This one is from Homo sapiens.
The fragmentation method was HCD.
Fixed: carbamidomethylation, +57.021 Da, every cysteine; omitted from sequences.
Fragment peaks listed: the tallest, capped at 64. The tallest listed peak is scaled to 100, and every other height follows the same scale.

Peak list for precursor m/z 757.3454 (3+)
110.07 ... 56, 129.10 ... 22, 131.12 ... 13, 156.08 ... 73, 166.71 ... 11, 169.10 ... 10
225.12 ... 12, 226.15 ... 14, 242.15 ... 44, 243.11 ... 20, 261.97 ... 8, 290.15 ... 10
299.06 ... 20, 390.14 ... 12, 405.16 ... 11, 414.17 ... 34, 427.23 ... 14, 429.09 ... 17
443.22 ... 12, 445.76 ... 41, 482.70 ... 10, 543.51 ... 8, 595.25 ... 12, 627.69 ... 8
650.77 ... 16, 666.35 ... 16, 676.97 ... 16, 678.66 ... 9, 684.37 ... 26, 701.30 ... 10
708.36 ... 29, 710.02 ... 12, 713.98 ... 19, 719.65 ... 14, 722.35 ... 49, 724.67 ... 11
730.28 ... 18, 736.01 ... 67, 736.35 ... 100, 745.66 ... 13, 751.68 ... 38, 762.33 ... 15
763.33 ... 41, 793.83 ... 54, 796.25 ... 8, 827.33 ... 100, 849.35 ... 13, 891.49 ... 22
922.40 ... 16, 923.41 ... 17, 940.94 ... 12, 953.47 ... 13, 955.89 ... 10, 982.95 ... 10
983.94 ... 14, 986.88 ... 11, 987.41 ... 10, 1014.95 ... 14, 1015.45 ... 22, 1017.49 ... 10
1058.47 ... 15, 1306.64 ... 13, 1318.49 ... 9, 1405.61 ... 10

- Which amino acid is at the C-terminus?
  Histidine, symbol H.

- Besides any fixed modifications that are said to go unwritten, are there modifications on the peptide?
  Yes, it carries oxidation on M20.

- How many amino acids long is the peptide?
  Residues: 22.

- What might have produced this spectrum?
  LQGQKEPGDQGPAHPPGADM[+15.9949]SH
Estimated probability: 99%
Competing matches: none close

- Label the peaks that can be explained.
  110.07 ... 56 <immonium H>, 129.10 ... 22 <none>, 131.12 ... 13 <none>, 156.08 ... 73 <y1>, 166.71 ... 11 <none>, 169.10 ... 10 <int(PA)>
225.12 ... 12 <b2-NH3>, 226.15 ... 14 <none>, 242.15 ... 44 <b2>, 243.11 ... 20 <y2>, 261.97 ... 8 <none>, 290.15 ... 10 <none>
299.06 ... 20 <none>, 390.14 ... 12 <y3>, 405.16 ... 11 <y8-H2O 2+>, 414.17 ... 34 <y8 2+>, 427.23 ... 14 <b4>, 429.09 ... 17 <none>
443.22 ... 12 <int(GQKE)>, 445.76 ... 41 <none>, 482.70 ... 10 <y9 2+>, 543.51 ... 8 <none>, 595.25 ... 12 <y12 2+>, 627.69 ... 8 <none>
650.77 ... 16 <y13-NH3 2+>, 666.35 ... 16 <b6-H2O>, 676.97 ... 16 <y20 3+>, 678.66 ... 9 <none>, 684.37 ... 26 <b6>, 701.30 ... 10 <none>
708.36 ... 29 <none>, 710.02 ... 12 <none>, 713.98 ... 19 <none>, 719.65 ... 14 <y21 3+>, 722.35 ... 49 <b14 2+>, 724.67 ... 11 <none>
730.28 ... 18 <y7>, 736.01 ... 67 <precursor-CH4SO 3+>, 736.35 ... 100 <precursor-CH4SO 3+ iso1>, 745.66 ... 13 <none>, 751.68 ... 38 <none>, 762.33 ... 15 <none>
763.33 ... 41 <y8-CH4SO>, 793.83 ... 54 <y16 2+>, 796.25 ... 8 <none>, 827.33 ... 100 <y8>, 849.35 ... 13 <y17-H2O 2+>, 891.49 ... 22 <none>
922.40 ... 16 <y18 2+>, 923.41 ... 17 <none>, 940.94 ... 12 <b19 2+>, 953.47 ... 13 <b9>, 955.89 ... 10 <none>, 982.95 ... 10 <none>
983.94 ... 14 <none>, 986.88 ... 11 <none>, 987.41 ... 10 <none>, 1014.95 ... 14 <y20 2+>, 1015.45 ... 22 <y20 2+ iso1>, 1017.49 ... 10 <none>
1058.47 ... 15 <none>, 1306.64 ... 13 <b13>, 1318.49 ... 9 <none>, 1405.61 ... 10 <none>